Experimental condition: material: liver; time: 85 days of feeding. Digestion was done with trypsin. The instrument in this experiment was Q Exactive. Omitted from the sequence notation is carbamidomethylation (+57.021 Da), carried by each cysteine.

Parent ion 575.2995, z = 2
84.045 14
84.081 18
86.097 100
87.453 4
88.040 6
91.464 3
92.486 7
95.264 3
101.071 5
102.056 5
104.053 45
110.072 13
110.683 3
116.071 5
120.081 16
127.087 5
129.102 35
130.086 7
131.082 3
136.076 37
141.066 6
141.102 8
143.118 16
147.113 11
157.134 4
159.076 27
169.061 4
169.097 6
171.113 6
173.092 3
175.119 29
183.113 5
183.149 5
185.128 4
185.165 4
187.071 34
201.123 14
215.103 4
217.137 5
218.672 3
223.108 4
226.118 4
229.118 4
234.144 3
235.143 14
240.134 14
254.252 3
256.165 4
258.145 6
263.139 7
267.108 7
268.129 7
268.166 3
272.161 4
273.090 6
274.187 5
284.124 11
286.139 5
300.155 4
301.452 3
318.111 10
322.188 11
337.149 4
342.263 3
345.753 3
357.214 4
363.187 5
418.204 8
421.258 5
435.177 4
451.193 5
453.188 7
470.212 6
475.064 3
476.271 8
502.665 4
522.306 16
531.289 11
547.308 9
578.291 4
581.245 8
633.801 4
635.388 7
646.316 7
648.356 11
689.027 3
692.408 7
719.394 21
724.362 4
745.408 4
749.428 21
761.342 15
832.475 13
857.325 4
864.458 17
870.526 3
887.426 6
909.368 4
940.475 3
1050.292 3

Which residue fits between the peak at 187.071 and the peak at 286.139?
The spacing comes out at 99.068. That corresponds to valine (V), residue mass 99.068.

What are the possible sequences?
EGVDGGLTFVR (confidence 0.99)

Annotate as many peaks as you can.
immonium E-H2O (84.045); immonium L/I (86.097); immonium D (88.040); a1 (102.056); immonium F (120.081); a2 (159.076); b2-H2O (169.061); y1 (175.119); b2 (187.071); a3 (258.145); b3-H2O (268.129); int GLT (272.161); y2 (274.187); b3 (286.139); y3 (421.258); y4 (522.306); y5 (635.388); y6 (692.408); y7 (749.428); y8 (864.458)

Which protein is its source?
Sorting nexin-17 (snx17, A0A8C4EUJ5), residues 166 to 176.

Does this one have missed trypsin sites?
No.

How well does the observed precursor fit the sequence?
The theoretical m/z is 575.2986, which gives an error of +1.6 ppm.